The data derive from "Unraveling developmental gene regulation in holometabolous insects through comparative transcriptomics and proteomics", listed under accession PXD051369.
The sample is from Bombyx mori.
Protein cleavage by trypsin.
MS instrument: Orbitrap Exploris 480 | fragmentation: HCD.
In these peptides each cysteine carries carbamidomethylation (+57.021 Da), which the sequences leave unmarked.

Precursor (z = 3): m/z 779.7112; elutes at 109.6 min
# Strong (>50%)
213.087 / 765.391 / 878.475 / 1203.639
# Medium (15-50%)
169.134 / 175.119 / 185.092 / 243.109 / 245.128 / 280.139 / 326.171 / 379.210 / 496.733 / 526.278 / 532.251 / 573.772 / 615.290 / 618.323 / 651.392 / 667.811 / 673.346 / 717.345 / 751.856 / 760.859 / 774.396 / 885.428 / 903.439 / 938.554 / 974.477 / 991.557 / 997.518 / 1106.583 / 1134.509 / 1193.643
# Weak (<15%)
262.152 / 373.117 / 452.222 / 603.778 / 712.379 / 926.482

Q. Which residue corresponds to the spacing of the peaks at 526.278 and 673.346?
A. The spacing comes out at 147.068. That corresponds to phenylalanine (F), residue mass 147.068.

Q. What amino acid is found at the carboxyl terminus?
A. Arginine, written R.

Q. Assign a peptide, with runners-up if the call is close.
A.
  AAHVFFTEACPDILFNELSR (strong)

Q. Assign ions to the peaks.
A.
175.119  y1
185.092  internal PD-28
213.087  internal PD
245.128  y2-17
262.152  y2
280.139  b3
326.171  internal PDI
373.117  internal CPD
379.210  b4
452.222  b8^2+
526.278  b5
618.323  y5
673.346  b6
765.391  y6
774.396  b7
878.475  y7
885.428  b8-18
903.439  b8
974.477  b9
991.557  y8
1106.583  y9
1134.509  b10
1203.639  y10

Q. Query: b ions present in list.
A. b3, b4, b5, b6, b7, b8, b9 and b10.

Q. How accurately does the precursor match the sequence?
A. theoretical_mz=779.7159; error=-6.1 ppm.

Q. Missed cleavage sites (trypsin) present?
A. No site was missed.

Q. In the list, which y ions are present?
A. y1, y2, y5, y6, y7, y8, y9 and y10.